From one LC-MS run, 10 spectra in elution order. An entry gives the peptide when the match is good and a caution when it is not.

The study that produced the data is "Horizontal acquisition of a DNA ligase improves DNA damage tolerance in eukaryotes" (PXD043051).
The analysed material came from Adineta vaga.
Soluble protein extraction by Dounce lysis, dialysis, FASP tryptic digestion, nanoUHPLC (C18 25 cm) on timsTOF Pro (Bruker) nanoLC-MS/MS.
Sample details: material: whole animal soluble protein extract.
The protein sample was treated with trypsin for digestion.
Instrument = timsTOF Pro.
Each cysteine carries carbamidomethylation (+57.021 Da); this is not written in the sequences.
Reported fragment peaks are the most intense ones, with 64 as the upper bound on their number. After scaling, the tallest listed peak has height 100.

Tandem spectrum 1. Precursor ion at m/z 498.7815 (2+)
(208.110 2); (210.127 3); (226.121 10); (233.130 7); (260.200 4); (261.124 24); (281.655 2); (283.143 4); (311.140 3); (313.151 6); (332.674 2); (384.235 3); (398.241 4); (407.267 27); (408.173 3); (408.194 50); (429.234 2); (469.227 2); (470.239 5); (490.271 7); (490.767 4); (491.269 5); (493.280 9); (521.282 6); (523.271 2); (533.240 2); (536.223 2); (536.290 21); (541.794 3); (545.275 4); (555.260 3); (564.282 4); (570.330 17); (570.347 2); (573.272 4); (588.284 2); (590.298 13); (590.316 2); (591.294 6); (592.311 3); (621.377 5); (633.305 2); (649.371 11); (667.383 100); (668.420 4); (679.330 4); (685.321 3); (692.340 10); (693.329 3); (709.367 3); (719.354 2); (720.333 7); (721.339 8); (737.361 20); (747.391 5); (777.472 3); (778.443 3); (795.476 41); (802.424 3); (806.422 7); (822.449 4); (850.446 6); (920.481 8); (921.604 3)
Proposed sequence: SNKPYFIK (confidence 95%)
Share of listed intensity explained: 68% | Backbone bonds with an ion: 6 of 7
Identified fragments:
| m/z | ion |
|---|---|
| 260.200 | y2 |
| 407.267 | y3 |
| 570.330 | y4 |
| 667.383 | y5 |
| 795.476 | y6 |
| 398.241 | y6²⁺ |
| 590.298 | b5 |
| 737.361 | b6 |
| 850.446 | b7 |
| 778.443 | y6-NH3 |
| 313.151 | b3-NH3 |
| 573.272 | b5-NH3 |
| 719.354 | b6-H2O |
| 720.333 | b6-NH3 |
| 709.367 | a6 |
| 822.449 | a7 |
| 490.271 | prec-NH3²⁺ |
| 233.130 | PY-CO internal |
| 261.124 | PY internal |
| 283.143 | YF-CO internal |
| 311.140 | YF internal |
| 408.194 | PYF internal |
| 536.290 | KPYF internal |

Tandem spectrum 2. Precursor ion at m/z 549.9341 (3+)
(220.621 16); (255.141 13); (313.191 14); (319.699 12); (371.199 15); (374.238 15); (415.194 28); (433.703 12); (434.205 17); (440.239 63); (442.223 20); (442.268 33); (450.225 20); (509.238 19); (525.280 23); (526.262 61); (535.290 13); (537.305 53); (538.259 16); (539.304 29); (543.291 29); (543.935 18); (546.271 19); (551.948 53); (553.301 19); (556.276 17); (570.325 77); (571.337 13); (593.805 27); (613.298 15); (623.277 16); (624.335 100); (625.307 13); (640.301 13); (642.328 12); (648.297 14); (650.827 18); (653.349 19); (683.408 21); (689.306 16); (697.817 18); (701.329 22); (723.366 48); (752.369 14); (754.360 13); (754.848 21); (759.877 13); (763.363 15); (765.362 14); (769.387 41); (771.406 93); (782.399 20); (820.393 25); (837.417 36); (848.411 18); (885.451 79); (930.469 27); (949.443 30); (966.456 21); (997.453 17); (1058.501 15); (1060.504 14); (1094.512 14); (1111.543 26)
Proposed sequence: EAFNKEFENVHQR (confidence 98%)
Share of listed intensity explained: 17% | Backbone bonds with an ion: 8 of 12
Identified fragments:
| m/z | ion |
|---|---|
| 440.239 | y3 |
| 220.621 | y3²⁺ |
| 539.304 | y4 |
| 653.349 | y5 |
| 782.399 | y6 |
| 1058.501 | y8 |
| 593.805 | y9²⁺ |
| 650.827 | y10²⁺ |
| 759.877 | y12²⁺ |
| 433.703 | b7²⁺ |
| 765.362 | y6-NH3 |
| 701.329 | b6-H2O |
| 543.935 | prec-H2O³⁺ |

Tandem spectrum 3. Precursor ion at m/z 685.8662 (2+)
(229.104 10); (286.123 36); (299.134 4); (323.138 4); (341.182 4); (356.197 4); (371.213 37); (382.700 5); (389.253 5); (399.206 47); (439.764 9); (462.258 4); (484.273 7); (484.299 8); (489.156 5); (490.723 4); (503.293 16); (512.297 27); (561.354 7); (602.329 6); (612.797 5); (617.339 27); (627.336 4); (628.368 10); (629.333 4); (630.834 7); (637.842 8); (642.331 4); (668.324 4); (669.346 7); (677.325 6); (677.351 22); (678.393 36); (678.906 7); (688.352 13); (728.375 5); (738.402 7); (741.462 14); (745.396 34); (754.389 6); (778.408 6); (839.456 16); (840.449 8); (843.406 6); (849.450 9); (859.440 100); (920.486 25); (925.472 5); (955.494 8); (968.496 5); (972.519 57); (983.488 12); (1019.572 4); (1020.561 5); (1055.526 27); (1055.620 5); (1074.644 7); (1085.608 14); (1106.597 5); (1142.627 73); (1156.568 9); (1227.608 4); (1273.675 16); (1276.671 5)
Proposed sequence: unassigned

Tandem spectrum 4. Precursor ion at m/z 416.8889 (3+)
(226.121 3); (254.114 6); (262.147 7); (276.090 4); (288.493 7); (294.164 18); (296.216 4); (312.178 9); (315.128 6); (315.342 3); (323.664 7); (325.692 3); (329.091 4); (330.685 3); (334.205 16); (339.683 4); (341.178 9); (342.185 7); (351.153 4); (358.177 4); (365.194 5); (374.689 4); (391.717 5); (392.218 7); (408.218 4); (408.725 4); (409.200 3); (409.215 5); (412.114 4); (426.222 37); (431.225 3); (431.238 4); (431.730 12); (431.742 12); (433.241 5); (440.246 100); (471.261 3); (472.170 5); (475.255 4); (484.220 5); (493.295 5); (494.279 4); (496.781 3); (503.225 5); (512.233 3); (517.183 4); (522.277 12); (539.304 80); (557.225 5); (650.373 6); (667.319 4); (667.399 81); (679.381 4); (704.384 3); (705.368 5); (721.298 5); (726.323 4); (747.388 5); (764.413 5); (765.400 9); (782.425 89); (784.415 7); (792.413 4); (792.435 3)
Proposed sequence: unidentified

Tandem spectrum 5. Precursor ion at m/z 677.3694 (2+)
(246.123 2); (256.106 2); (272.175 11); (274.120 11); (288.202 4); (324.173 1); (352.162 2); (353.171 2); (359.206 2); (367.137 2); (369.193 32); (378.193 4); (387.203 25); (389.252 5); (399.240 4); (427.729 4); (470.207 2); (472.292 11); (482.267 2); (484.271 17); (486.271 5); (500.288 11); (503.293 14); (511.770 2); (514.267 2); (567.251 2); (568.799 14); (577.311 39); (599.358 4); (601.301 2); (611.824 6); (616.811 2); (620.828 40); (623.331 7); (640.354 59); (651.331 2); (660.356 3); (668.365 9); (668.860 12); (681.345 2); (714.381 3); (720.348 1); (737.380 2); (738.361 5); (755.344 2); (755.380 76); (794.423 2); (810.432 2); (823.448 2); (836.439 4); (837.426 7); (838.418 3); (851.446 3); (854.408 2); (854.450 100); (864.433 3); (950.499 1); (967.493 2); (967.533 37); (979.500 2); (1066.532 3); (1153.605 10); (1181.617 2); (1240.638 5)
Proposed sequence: unknown

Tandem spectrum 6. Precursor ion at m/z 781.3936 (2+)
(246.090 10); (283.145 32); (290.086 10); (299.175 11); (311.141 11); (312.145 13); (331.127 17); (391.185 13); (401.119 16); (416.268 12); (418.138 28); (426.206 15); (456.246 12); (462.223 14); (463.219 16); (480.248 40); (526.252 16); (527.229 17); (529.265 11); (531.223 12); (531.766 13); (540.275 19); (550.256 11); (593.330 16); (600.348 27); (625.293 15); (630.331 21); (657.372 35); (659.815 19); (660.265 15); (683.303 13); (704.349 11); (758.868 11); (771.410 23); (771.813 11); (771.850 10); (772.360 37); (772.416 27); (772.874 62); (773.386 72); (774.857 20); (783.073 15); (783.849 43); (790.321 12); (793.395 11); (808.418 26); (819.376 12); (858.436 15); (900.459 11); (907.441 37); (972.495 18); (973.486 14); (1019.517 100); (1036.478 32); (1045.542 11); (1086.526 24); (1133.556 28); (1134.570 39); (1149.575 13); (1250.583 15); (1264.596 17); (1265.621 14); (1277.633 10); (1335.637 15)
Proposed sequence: KCVELIDEIAEDK (confidence 60%)
Identified fragments:
| m/z | ion |
|---|---|
| 391.185 | y3 |
| 462.223 | y4 |
| 704.349 | y6 |
| 819.376 | y7 |
| 1045.542 | y9 |
| 630.331 | b5 |
| 858.436 | b7 |
Looks chimeric with: YFYDAENGPSLQR, charge 2, m/z 780.36; its peaks: b2 311.141, y5 600.348, y6 657.372, b5 660.265, y7 771.410, y8 900.459, y10 1086.526

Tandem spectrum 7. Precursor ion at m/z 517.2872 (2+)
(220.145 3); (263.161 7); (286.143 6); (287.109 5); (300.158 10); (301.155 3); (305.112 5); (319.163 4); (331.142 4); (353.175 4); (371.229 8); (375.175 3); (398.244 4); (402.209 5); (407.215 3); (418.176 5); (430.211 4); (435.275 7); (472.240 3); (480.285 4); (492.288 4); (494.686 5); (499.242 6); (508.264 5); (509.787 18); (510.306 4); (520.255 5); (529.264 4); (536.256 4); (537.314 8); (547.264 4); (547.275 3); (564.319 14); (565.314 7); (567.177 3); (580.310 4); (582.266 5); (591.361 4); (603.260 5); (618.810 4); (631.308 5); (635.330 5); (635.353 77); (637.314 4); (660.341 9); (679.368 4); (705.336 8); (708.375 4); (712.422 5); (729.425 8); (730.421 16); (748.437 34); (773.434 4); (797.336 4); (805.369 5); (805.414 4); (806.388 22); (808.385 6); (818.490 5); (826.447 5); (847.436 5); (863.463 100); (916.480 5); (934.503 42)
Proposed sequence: VADLAEFIR (confidence 95%)
Share of listed intensity explained: 52% | Backbone bonds with an ion: 6 of 8
Identified fragments:
| m/z | ion |
|---|---|
| 435.275 | y3 |
| 564.319 | y4 |
| 635.353 | y5 |
| 748.437 | y6 |
| 863.463 | y7 |
| 934.503 | y8 |
| 286.143 | b3 |
| 730.421 | y6-H2O |
| 916.480 | y8-H2O |
| 300.158 | ADL internal |

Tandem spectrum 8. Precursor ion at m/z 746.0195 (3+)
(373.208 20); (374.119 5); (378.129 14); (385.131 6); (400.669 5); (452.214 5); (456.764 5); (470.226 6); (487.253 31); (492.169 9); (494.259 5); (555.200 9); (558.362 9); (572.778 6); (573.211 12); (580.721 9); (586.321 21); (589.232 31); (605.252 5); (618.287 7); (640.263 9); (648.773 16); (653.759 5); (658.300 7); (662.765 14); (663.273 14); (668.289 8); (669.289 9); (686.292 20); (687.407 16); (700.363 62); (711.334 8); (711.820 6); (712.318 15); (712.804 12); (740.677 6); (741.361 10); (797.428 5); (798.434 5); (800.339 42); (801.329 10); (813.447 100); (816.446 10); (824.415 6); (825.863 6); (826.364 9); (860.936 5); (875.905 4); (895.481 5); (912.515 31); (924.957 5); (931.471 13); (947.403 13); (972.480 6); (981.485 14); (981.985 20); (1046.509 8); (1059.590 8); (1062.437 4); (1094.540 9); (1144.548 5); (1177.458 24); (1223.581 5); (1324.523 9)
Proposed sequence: not identified

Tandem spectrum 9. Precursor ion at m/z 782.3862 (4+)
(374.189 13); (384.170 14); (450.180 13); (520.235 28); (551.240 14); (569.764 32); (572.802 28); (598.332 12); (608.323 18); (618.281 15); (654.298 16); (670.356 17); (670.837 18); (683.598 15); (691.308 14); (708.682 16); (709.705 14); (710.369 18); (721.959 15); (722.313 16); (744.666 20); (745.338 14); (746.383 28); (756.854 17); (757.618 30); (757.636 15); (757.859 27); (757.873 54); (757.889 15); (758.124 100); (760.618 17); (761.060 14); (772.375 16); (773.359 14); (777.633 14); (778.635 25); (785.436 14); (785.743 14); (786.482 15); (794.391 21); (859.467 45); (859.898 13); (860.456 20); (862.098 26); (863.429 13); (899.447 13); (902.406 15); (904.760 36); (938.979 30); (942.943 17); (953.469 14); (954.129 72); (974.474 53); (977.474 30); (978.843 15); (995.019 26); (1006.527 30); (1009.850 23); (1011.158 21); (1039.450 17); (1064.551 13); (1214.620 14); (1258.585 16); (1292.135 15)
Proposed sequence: no peptide assigned

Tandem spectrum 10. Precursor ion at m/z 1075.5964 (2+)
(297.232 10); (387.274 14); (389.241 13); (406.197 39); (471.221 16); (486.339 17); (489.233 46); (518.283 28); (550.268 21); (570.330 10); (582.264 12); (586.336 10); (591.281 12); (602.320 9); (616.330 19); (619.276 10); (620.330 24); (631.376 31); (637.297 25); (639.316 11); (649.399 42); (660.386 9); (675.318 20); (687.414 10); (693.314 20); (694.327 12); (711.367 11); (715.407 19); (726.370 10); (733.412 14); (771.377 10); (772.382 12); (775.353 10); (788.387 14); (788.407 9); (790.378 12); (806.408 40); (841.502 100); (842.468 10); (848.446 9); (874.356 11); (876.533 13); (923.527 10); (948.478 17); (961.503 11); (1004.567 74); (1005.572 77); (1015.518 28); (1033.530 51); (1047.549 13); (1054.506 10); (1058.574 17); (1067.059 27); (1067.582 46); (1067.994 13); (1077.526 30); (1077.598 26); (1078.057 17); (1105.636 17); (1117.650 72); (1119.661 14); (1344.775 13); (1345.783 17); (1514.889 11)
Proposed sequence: LNHITKNDIETRLIEAGGR (confidence 30%); or SSEEFLLNLIRIDFPSAAK (confidence 10%); or SSEEFLNLLIRIDFPSAAK (confidence 5%)
Identified fragments for the leading candidate:
| m/z | ion |
|---|---|
| 489.233 | y5 |
| 602.320 | y6 |
| 715.407 | y7 |
| 1067.059 | prec-NH3²⁺ |